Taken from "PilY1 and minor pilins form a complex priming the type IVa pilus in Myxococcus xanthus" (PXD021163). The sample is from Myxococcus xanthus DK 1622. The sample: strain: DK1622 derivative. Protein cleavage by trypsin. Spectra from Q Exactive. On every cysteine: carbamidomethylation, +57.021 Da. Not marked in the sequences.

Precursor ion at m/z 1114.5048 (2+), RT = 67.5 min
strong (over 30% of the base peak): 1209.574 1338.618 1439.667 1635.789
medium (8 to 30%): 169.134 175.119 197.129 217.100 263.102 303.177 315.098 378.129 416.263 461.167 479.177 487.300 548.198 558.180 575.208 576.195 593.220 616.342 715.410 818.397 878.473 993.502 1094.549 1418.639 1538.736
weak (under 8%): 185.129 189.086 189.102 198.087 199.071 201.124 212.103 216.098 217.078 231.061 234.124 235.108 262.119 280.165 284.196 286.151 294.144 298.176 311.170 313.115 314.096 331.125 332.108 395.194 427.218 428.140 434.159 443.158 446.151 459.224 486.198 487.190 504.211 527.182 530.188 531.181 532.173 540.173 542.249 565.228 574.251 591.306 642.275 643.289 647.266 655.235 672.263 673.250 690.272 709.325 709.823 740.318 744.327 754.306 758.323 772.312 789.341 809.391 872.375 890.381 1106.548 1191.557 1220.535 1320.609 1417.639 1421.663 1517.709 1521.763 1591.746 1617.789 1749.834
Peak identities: 1635.789 -> y14; 1439.667 -> y12; 1209.574 -> y10; 1338.618 -> y11; 616.342 -> y5; 878.473 -> y7; 487.300 -> y4; 1094.549 -> y9; 378.129 -> b3; 593.220 -> b5; 303.177 -> y2; 169.134 -> PV-CO internal; 818.397 -> y14 2+; 461.167 -> b4-H2O; 1538.736 -> y13; 576.195 -> b5-NH3; 715.410 -> y6; 263.102 -> b2; 993.502 -> y8; 479.177 -> b4; 175.119 -> y1; 575.208 -> b5-H2O; 416.263 -> y3; 197.129 -> PV internal; 542.249 -> PVTED internal; 1749.834 -> y15; 298.176 -> PVT internal; 331.125 -> DTN internal; 772.312 -> b7-NH3; 216.098 -> TN internal; 1617.789 -> y14-H2O; 446.151 -> DDTN internal; 313.115 -> DTN-H2O internal; 809.391 -> y14-H2O 2+; 235.108 -> a2; 332.108 -> DDT internal; 690.272 -> b6; 314.096 -> DDT-H2O internal; 311.170 -> NPV internal; 1421.663 -> y12-H2O; 1320.609 -> y11-H2O; 280.165 -> PVT-H2O internal; 789.341 -> b7; 673.250 -> b6-NH3; 427.218 -> PVTE internal; 286.151 -> y2-NH3; 672.263 -> b6-H2O; 872.375 -> b8-H2O; 201.124 -> VT internal; 643.289 -> PVTEDT internal; 212.103 -> NP internal; 185.129 -> AI internal; 565.228 -> a5; 1191.557 -> y10-H2O; 231.061 -> DD internal; 198.087 -> TN-H2O internal
What it could be:
#1 FDDTNPVTEDTDYVEAIQR (prob. 0.99)
Mass error: +1.5 ppm
Share of listed intensity explained: 82%
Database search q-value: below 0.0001
From protein: Glutamine--tRNA ligase (glnS, Q1D9U0)
Protein's organism: Myxococcus xanthus
Precursor neutral mass: 2226.995 Da